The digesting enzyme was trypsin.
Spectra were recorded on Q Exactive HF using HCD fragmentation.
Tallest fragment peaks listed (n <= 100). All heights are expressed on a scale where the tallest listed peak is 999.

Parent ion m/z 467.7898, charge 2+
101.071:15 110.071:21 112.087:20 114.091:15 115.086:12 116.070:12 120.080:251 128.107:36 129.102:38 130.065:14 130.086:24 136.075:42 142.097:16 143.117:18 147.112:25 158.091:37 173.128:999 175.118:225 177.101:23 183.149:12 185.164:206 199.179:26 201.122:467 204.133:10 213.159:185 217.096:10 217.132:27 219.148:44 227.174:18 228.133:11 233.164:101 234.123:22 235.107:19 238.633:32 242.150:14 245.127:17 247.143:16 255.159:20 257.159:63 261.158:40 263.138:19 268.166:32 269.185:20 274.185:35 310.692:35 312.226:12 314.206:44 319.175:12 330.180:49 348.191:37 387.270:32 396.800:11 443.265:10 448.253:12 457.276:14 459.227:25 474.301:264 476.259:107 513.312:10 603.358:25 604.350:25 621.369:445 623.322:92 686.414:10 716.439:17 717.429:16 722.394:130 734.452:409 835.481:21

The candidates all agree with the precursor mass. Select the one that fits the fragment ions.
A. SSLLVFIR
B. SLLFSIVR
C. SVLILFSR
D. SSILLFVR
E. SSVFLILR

The answer is SLLFSIVR, option B.

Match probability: 99%
Assigned peaks: 112.087: immonium R-NH3; 120.080: immonium F; 158.091: y1-NH3+; 173.128: a2+; 175.118: y1+; 185.164: int(IV-CO); 199.179: int(LL-CO); 201.122: b2+; 213.159: int(IV); 217.096: int(FS-H2O); 227.174: int(LL); 233.164: int(LF-CO); 235.107: int(FS); 257.159: y2-NH3+; 261.158: int(LF); 274.185: y2+; 314.206: b3+; 330.180: int(LFS-H2O); 348.191: int(LFS); 387.270: y3+; 443.265: b4-H2O+; 457.276: y4-NH3+; 474.301: y4+; 603.358: y5-H2O+; 621.369: y5+; 716.439: y6-H2O+; 717.429: y6-NH3+; 734.452: y6+